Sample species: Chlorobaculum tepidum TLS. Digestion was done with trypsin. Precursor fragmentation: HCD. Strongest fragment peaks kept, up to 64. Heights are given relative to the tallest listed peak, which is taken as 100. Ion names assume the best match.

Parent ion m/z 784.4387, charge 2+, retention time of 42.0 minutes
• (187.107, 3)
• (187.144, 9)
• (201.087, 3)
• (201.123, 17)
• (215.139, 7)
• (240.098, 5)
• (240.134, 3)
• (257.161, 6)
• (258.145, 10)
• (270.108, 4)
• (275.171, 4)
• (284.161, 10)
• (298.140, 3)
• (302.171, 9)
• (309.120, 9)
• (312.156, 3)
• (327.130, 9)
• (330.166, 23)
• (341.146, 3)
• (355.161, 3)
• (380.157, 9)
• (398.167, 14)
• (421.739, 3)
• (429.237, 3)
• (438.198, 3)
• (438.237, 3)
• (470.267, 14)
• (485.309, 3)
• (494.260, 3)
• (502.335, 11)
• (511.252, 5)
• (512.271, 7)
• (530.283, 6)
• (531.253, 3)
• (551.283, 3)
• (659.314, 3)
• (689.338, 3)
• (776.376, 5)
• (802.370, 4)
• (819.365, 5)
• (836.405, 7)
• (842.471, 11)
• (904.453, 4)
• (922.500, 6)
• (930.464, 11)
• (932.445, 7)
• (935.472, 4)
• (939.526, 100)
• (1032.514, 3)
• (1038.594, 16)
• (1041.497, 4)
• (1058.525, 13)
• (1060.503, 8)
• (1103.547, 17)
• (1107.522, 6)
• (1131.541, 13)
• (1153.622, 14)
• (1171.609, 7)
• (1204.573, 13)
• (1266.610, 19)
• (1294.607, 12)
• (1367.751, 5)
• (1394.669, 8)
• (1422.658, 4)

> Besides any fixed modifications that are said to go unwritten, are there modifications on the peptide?
No, there is none to report.

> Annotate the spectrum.
939.526 y8+
330.166 int(TLD)
201.123 b2+
1038.594 y9+
1153.622 y10+
470.267 y8++
502.335 y4+
842.471 y7+
284.161 b3-H2O+
187.144 int(TL-CO)
302.171 b3+
512.271 b5-H2O+
215.139 int(TL)
530.283 b5+
922.500 y8-NH3+
1367.751 y12+
438.198 int(PPQD)
421.739 y7++
312.156 int(DVP)
341.146 int(PQD)
485.309 y4-NH3+
551.283 int(PPQDI)
429.237 int(VTLD)

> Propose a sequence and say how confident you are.
TVTLDVPPQDIITR
Assignment confidence: 0.99